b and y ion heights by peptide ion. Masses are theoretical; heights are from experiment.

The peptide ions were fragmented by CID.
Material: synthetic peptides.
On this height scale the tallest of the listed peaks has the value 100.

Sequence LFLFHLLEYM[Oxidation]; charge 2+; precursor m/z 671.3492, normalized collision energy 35
261.160=10 "b_2"
329.117=48 "y_2"
329.689=7 "b_5 2+"
374.244=4 "b_3"
411.197=2 "y_6 2+"
458.159=17 "y_3"
484.731=2 "y_7 2+"
507.295=2 "b_8 2+"
521.312=3 "b_4"
541.273=12 "y_8 2+"
571.243=11 "y_4"
588.826=18 "b_9 2+"
614.807=15 "y_9 2+"
658.371=11 "b_5"
684.327=5 "y_5"
771.455=13 "b_6"
821.386=10 "y_6"
884.539=85 "b_7"
968.455=18 "y_7"
1013.582=100 "b_8"
1081.539=33 "y_8"
1176.645=50 "b_9"
1228.607=3 "y_9"

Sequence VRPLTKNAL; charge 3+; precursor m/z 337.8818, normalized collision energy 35
132.102=9 "y_1"
233.660=3 "b_4 2+"
256.177=9 "b_2"
273.666=9 "y_5 2+"
284.184=17 "b_5 2+"
317.182=43 "y_3"
378.734=9 "y_7 2+"
405.253=3 "b_7 2+"
440.772=100 "b_8 2+"
445.277=14 "y_4"
456.785=6 "y_8 2+"
466.314=9 "b_4"
546.325=11 "y_5"
567.361=3 "b_5"

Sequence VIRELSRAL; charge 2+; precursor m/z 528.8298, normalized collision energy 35
203.139=4 "y_2"
213.160=8 "b_2"
359.240=4 "y_3"
369.261=15 "b_3"
422.754=15 "y_7 2+"
427.764=100 "b_7 2+"
446.272=23 "y_4"
463.283=23 "b_8 2+"
479.296=8 "y_8 2+"
498.303=15 "b_4"
559.356=31 "y_5"
611.388=15 "b_5"
688.399=46 "y_6"
698.420=12 "b_6"

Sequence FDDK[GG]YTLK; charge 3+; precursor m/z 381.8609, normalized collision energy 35
130.602=1 "y_2 2+"
147.113=14 "y_1"
181.126=4 "y_3 2+"
260.197=16 "y_2"
263.103=48 "b_2"
310.637=40 "b_4 2+"
361.245=76 "y_3"
392.169=9 "b_5 2+"
441.240=100 "y_6 2+"
442.693=16 "b_6 2+"
498.753=46 "y_7 2+"
499.235=20 "b_7 2+"
524.308=33 "y_4"
620.267=8 "b_4"
783.331=2 "b_5"
884.378=2 "b_6"

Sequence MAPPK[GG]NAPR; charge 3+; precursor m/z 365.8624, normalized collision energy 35
175.119=12 "y_1"
203.085=13 "b_2"
272.172=5 "y_2"
300.138=1 "b_3"
320.168=6 "b_5 2+"
343.209=3 "y_3"
350.198=8 "y_5 2+"
397.190=1 "b_4"
398.725=3 "y_6 2+"
412.708=1 "b_7 2+"
447.251=100 "y_7 2+"
457.252=7 "y_4"
461.234=1 "b_8 2+"
482.770=13 "y_8 2+"

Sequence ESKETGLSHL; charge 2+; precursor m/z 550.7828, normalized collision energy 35
269.161=14 "y_2"
316.648=1 "b_6 2+"
345.177=2 "b_3"
356.193=30 "y_3"
416.706=1 "b_8 2+"
442.745=39 "y_8 2+"
469.277=7 "y_4"
474.219=7 "b_4"
485.235=100 "b_9 2+"
486.261=68 "y_9 2+"
526.298=30 "y_5"
575.267=5 "b_5"
627.346=36 "y_6"
632.289=2 "b_6"
745.373=9 "b_7"
756.389=34 "y_7"
832.405=4 "b_8"
884.484=5 "y_8"
969.464=2 "b_9"
971.516=2 "y_9"

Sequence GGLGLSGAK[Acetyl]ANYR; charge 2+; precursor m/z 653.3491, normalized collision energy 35
228.134=1 "b_3"
285.156=6 "b_4"
338.182=15 "y_2"
398.240=18 "b_5"
411.217=2 "y_7 2+"
452.225=23 "y_3"
454.733=4 "y_8 2+"
485.272=14 "b_6"
511.275=6 "y_9 2+"
523.262=42 "y_4"
539.786=17 "y_10 2+"
542.293=4 "b_7"
596.328=13 "y_11 2+"
613.330=7 "b_8"
624.838=2 "y_12 2+"
693.368=33 "y_5"
764.405=18 "y_6"
783.436=16 "b_9"
821.426=71 "y_7"
854.473=12 "b_10"
908.458=100 "y_8"
968.516=8 "b_11"
1021.543=7 "y_9"
1078.564=6 "y_10"
1131.579=5 "b_12"

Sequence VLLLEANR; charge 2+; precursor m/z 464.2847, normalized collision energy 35
175.119=1 "y_1"
213.160=44 "b_2"
289.162=5 "y_2"
326.244=29 "b_3"
358.208=19 "y_6 2+"
360.199=19 "y_3"
414.751=3 "y_7 2+"
439.328=19 "b_4"
489.242=47 "y_4"
568.370=10 "b_5"
602.326=55 "y_5"
639.408=4 "b_6"
715.410=100 "y_6"
828.494=3 "y_7"

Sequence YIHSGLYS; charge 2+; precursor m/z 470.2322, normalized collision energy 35
251.126=5 "b_4 2+"
269.113=30 "y_2"
277.155=5 "b_2"
382.197=1 "y_3"
414.214=12 "b_3"
417.711=100 "b_7 2+"
439.219=4 "y_4"
501.246=2 "b_4"
526.251=4 "y_5"
558.267=2 "b_5"
663.310=7 "y_6"
671.351=58 "b_6"
834.414=87 "b_7"

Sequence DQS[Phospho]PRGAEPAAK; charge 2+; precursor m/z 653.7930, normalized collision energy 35
218.150=10 "y_2"
244.093=10 "b_2"
289.187=2 "y_3"
386.240=81 "y_4"
400.225=1 "y_8 2+"
411.091=19 "b_3"
448.751=90 "y_9 2+"
461.177=3 "b_8 2+"
508.144=3 "b_4"
509.703=2 "b_9 2+"
515.282=7 "y_5"
532.250=33 "y_10 2+"
545.222=2 "b_10 2+"
580.740=22 "b_11 2+"
586.320=12 "y_6"
596.280=100 "y_11 2+"
643.341=22 "y_7"
664.245=4 "b_5"
721.266=2 "b_6"
792.304=7 "b_7"
799.442=4 "y_8"
896.495=42 "y_9"
921.346=53 "b_8"
1018.399=3 "b_9"
1063.493=2 "y_10"
1089.436=7 "b_10"
1160.473=13 "b_11"

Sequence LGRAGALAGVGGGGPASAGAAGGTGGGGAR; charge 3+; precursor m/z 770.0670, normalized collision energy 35
263.658=1 "b_6 2+"
303.178=1 "y_3"
327.214=5 "b_3"
345.170=2 "y_9 2+"
355.719=2 "b_8 2+"
360.199=4 "y_4"
380.688=3 "y_10 2+"
384.230=3 "b_9 2+"
398.251=3 "b_4"
416.207=2 "y_11 2+"
417.220=7 "y_5"
433.764=3 "b_10 2+"
444.718=5 "y_12 2+"
455.272=5 "b_5"
462.275=4 "b_11 2+"
474.242=20 "y_6"
480.236=7 "y_13 2+"
519.296=6 "b_13 2+"
523.752=8 "y_14 2+"
526.310=9 "b_6"
547.807=6 "b_14 2+"
559.271=2 "y_15 2+"
575.290=14 "y_7"
596.333=7 "b_15 2+"
607.797=41 "y_16 2+"
632.311=56 "y_8"
636.308=21 "y_17 2+"
639.394=18 "b_7"
664.819=13 "y_18 2+"
675.368=49 "b_17 2+"
689.333=100 "y_9"
693.329=25 "y_19 2+"
710.431=68 "b_8"
721.840=34 "y_20 2+"
739.397=31 "b_19 2+"
760.370=76 "y_10"
774.916=4 "b_20 2+"
799.885=14 "y_22 2+"
810.434=87 "b_21 2+"
831.407=21 "y_11"
835.404=13 "y_23 2+"
838.945=39 "b_22 2+"
866.521=33 "b_10"
867.456=27 "b_23 2+"
888.428=99 "y_12"
891.946=9 "y_24 2+"
917.980=21 "b_24 2+"
923.542=11 "b_11"
927.464=5 "y_25 2+"
946.490=10 "b_25 2+"
955.975=5 "y_26 2+"
959.465=49 "y_13"
975.001=10 "b_26 2+"
980.564=8 "b_12"
991.494=4 "y_27 2+"
1003.512=4 "b_27 2+"
1032.022=3 "b_28 2+"
1037.585=27 "b_13"
1046.497=34 "y_14"
1067.541=8 "b_29 2+"
1094.607=25 "b_14"
1098.055=3 "y_29 2+"
1117.534=5 "y_15"
1214.587=11 "y_16"
1262.696=24 "b_16"
1271.609=2 "y_17"
1328.630=2 "y_18"
1349.728=2 "b_17"
1385.652=2 "y_19"
1420.766=2 "b_18"
1442.673=6 "y_20"

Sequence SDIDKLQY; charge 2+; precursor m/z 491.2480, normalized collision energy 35
182.081=47 "y_1"
203.066=21 "b_2"
310.140=7 "y_2"
316.150=12 "b_3"
390.219=26 "y_6 2+"
400.711=22 "b_7 2+"
423.224=4 "y_3"
431.177=5 "b_4"
447.732=1 "y_7 2+"
551.319=6 "y_4"
559.272=4 "b_5"
666.346=47 "y_5"
672.356=11 "b_6"
779.430=52 "y_6"
800.415=100 "b_7"
894.457=1 "y_7"